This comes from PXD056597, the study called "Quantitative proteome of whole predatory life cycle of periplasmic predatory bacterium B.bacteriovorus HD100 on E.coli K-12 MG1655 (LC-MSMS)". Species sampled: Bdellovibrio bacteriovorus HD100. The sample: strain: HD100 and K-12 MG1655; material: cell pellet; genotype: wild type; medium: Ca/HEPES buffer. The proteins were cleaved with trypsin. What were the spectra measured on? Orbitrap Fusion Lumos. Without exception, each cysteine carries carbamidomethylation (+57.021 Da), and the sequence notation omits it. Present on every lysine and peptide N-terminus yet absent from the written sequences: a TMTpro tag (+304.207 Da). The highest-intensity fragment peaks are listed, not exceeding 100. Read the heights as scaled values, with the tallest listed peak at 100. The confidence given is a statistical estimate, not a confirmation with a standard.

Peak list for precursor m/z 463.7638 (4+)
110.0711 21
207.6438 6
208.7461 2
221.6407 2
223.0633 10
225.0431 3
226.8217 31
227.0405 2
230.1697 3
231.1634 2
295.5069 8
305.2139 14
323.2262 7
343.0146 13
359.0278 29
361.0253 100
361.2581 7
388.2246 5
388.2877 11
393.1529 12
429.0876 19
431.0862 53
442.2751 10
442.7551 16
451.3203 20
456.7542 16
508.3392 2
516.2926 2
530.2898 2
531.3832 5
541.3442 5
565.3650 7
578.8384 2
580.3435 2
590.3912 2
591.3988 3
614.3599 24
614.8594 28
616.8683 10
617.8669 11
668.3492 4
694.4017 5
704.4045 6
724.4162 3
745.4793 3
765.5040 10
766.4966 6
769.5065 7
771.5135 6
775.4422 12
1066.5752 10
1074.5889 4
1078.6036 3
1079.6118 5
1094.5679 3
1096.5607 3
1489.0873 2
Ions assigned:
m/z 110.0711: Imm-H
m/z 221.6407: b1^2+
m/z 305.2139: intact tag
m/z 388.2246: b4^2+
m/z 442.2751: b1
m/z 451.3203: y1
m/z 456.7542: b5^2+
m/z 530.2898: b6^2+
m/z 541.3442: b2
m/z 565.3650: y2
m/z 694.4017: y3
m/z 704.4045: b3
m/z 775.4422: b4
Matches:
1. HVYAHFVENK: firm, 99%
PTMs: only the fixed ones | Elemental formula: C74[13C]14H132N18[15N]4O21 | Error: -1.5 ppm | Share of listed intensity explained: 20% | Bonds covered: 9 of 9 | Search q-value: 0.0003 | Species: Bdellovibrio bacteriovorus